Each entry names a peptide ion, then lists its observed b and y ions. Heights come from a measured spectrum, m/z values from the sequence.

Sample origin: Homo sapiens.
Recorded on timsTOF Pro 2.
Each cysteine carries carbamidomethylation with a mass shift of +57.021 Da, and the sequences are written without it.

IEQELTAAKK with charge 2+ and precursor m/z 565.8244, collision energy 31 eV
371.193 626 b3
417.282 512 y4
518.330 923 y5
631.414 310 y6
760.456 734 y7
785.404 936 b7
888.515 999 y8

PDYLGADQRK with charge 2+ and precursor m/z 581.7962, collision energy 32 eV
376.150 777 b3
617.337 845 y5
674.358 999 y6
787.442 598 y7
950.505 746 y8
1016.480 339 b9
1065.532 240 y9

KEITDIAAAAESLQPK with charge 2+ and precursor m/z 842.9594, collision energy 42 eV
244.166 898 y2
701.383 410 y6
842.462 637 b8
843.457 999 y8
1098.615 521 y11
1200.611 314 b12
1314.690 483 y13
1441.753 343 b14
1556.817 540 y15

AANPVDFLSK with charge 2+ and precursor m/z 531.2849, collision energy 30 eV
347.229 691 y3
453.246 791 b5
494.297 512 y4
609.324 741 y5
708.393 358 y6
715.341 666 b7
805.445 999 y7
919.488 408 y8
990.525 312 y9

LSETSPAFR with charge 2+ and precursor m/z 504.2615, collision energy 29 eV
490.277 909 y4
577.309 490 y5
678.357 999 y6
807.400 919 y7
894.432 829 y8

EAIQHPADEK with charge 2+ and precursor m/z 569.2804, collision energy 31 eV
276.155 650 y2
391.182 411 y3
442.230 666 b4
559.272 937 y5
579.289 999 b5
676.341 390 b6
696.331 822 y6
824.390 125 y7
862.405 328 b8
937.474 650 y8
991.448 916 b9

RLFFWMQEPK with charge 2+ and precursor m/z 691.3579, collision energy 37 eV
244.166 979 y2
417.261 323 b3
501.267 287 y4
564.329 539 b4
632.307 359 y5
750.409 450 b5
818.387 310 y6
881.449 581 b6
965.455 375 y7
1009.508 307 b7
1112.523 72 y8
1138.550 999 b8
1225.607 290 y9

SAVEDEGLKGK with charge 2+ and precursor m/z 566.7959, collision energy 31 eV
688.278 952 b7
746.404 794 y7
801.362 775 b8
875.447 560 y8
974.515 495 y9
986.479 999 b10

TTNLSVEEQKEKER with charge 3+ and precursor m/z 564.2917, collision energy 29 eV
317.146 612 b3
538.273 686 y8^2
561.299 140 y4
587.807 458 y9^2
631.323 999 y10^2
687.865 280 y11^2
744.886 733 y12^2
745.373 700 b7
795.410 868 y13^2

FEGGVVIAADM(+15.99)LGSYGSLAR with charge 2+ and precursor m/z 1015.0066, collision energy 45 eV
391.161 819 b4
446.272 675 y4
490.230 999 b5
503.294 345 y5
589.298 452 b6
666.357 749 y6
702.382 383 b7
753.389 590 y7
773.419 622 b8
810.410 670 y8
844.456 462 b9
923.495 266 y9
959.483 441 b10
1070.530 574 y10
1106.519 537 b11
1185.557 526 y11
1219.603 940 b12
1256.594 701 y12
1276.624 654 b13
1327.631 452 y13
1363.656 569 b14
1440.715 521 y14
1539.784 457 y15
1583.741 112 b16

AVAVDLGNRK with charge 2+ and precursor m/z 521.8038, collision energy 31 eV
341.218 412 b4
474.278 488 y4
587.362 999 y5
702.389 999 y6
801.458 320 y7
872.495 755 y8

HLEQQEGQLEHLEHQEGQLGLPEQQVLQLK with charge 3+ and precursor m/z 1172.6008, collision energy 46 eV
508.251 775 b4
765.353 953 b6
1082.620 697 y9
1161.049 921 b20^2
1217.591 999 b21^2
1330.639 713 b23^2
1679.933 674 y15

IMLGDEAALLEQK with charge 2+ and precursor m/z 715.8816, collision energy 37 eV
245.132 909 b2
358.216 504 b3
517.298 465 y4
630.382 575 y5
659.307 504 b6
701.419 370 y6
772.456 799 y7
801.381 490 b8
901.499 629 y8
914.465 984 b9
1016.526 220 y9
1073.547 280 y10
1186.631 999 y11
1317.672 504 y12